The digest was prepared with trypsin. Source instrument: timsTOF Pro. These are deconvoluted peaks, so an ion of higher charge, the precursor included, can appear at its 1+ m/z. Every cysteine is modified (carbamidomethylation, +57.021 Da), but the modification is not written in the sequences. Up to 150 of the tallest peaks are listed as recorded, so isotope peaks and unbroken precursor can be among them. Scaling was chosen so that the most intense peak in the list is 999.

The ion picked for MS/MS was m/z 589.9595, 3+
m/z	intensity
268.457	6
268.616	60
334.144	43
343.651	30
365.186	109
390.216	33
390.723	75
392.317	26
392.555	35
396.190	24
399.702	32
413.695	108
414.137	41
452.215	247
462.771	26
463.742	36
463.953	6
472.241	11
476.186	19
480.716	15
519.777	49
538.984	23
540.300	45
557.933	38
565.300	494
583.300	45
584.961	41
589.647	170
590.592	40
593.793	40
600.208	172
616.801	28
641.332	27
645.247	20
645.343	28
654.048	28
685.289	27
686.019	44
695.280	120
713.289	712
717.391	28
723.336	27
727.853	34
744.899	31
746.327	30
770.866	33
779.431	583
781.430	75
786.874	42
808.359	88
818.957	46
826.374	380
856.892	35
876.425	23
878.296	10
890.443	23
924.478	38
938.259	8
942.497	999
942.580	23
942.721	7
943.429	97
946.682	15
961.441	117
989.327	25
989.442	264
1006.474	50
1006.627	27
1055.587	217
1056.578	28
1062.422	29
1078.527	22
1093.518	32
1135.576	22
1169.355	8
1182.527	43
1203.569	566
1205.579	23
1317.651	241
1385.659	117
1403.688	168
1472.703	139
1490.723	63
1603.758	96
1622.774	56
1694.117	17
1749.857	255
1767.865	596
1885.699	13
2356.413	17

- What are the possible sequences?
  {"EHM(ox)GEILYK(hib)LSSMK": "90%"}

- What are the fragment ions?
  365.186	y_3 +SMK
452.215	y_4 +S
565.300	y_5 +L
779.431	y_6 +K(hib)
390.216	y_6++
942.497	y_7 +Y
1055.587	y_8 +L
414.137	b_3 +EHM(ox)
600.208	b_5 +GE
713.289	b_6 +I
826.374	b_7 +L
413.695	b_7++
989.442	b_8 +Y
1203.569	b_9 +K(hib)
1403.688	b_11 +LS
1490.723	b_12 +S
924.478	y_7-H2O
519.777	y_8-NH3++
695.280	b_6-H2O
808.359	b_7-H2O
1385.659	b_11-H2O
1472.703	b_12-H2O
1603.758	b_13-H2O
961.441	a_8
1767.865	parent

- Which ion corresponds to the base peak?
  The annotation at m/z 942.497 is y_7, which stands for the last 7 residues (YKLSSMK), charge 1+.

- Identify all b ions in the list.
  b3, b5, b6, b7, b8, b9, b11 and b12.